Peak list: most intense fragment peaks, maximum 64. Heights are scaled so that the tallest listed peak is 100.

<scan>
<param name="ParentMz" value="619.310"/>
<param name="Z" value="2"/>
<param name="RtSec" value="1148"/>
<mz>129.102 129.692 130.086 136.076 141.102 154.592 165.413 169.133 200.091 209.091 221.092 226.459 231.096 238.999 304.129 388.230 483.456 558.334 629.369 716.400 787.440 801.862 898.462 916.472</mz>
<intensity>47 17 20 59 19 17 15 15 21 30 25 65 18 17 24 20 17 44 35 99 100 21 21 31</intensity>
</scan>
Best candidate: YGTEASAAVAAAR (prob. 99%)
Mods: none; Elemental formula: C52H84N16O19; Theoretical neutral mass: 1236.6099 Da; Explained intensity: 60%; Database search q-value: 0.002; Order not shown by the fragments: Y1-G2, A8-V9, A10-R13
Marked peaks: 136.076 = imm(Y) | 221.092 = b2 | 231.096 = int(TE) | 304.129 = b3-H2O | 388.230 = y4 | 558.334 = y6 | 629.369 = y7 | 716.400 = y8 | 787.440 = y9 | 898.462 = y10-H2O | 916.472 = y10

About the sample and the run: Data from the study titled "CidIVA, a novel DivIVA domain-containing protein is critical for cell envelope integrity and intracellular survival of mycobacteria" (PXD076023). Sample conditions: organism: Mycobacterium smegmatis; material: cell lysate immunoprecipitate; treatment: anti-FLAG pull-down; time: 12 h growth. Proteolysis was carried out with trypsin. The instrument was orbitrap, and the fragmentation method was HCD.